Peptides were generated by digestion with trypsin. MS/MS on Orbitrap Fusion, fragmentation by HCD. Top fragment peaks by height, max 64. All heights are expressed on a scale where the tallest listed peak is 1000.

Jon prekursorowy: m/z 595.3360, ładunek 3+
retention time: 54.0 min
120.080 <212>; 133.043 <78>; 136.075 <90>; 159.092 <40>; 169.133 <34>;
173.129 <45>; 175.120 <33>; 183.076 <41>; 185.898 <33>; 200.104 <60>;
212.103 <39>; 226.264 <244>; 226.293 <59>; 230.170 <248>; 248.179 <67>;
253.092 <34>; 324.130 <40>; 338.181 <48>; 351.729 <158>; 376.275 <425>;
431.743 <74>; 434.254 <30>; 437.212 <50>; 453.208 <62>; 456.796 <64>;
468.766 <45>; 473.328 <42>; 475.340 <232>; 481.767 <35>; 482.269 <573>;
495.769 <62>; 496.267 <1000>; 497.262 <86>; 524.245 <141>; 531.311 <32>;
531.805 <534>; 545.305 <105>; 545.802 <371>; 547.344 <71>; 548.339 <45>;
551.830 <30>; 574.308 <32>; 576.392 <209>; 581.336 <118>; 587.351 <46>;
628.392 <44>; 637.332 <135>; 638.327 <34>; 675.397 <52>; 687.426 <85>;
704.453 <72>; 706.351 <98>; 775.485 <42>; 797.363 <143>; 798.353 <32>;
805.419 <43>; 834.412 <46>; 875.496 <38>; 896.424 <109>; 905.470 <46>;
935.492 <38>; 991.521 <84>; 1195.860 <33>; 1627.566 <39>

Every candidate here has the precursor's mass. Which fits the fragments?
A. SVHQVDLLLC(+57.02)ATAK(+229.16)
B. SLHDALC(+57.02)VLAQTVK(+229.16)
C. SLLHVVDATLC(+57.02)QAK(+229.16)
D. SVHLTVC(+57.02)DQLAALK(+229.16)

Option B. Counting the matched b and y ions gives 1 for A, 11 for B, 2 for C and 1 for D.

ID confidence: secure
What each peak is:
376.28 → y1
230.17 → tag ion
475.34 → y2
576.39 → y3
797.36 → b7
524.25 → b5
637.33 → b6
896.42 → b8
687.43 → y4-NH3
991.52 → b9-H2O
133.04 → C(cam) immonium
704.45 → y4
453.21 → b4
437.21 → int(LHDA)
338.18 → b3
173.13 → a2
775.49 → y5
324.13 → int(HDA)